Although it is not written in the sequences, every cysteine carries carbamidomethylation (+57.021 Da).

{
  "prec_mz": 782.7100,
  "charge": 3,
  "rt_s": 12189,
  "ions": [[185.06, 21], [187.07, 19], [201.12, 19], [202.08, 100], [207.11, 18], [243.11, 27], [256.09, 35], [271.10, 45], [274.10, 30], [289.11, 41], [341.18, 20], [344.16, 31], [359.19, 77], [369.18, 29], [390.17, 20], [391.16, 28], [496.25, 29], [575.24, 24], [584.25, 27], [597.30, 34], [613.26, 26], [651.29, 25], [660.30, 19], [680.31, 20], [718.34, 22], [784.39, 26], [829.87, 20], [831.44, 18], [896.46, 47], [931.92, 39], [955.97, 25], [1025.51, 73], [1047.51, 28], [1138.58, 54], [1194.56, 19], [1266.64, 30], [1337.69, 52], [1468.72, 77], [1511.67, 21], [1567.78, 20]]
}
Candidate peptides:
1. SNSFTNQVMAQIELWTHPDK [very strong]
PTMs: none
Calculated mass: 2345.1110 Da
Error: -1.2 ppm
Matched intensity: 62%
Bonds covered: 13 of 19
Protein match: Adenosylhomocysteinase (AHCY, P23526)
Neutral mass: 2345.108 Da
Order not fixed by the main ion series: S1-N2, T5-Q7, L14-W15, P18-K20
Annotation:
- 185.06: b2-NH3
- 202.08: b2
- 243.11: NQ internal
- 271.10: b3-H2O
- 289.11: b3
- 341.18: y3-H2O
- 344.16: TNQ internal
- 359.19: y3
- 496.25: y4
- 597.30: y5
- 784.39: y13²⁺
- 896.46: y7
- 955.97: y16²⁺
- 1025.51: y8
- 1138.58: y9
- 1266.64: y10
- 1337.69: y11
- 1468.72: y12
- 1567.78: y13

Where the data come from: Sample source (organism): Homo sapiens. Experimental condition: material: cultured cells; medium: RPMI 1640 with 10% fetal calf serum. Peptide fragmentation: HCD.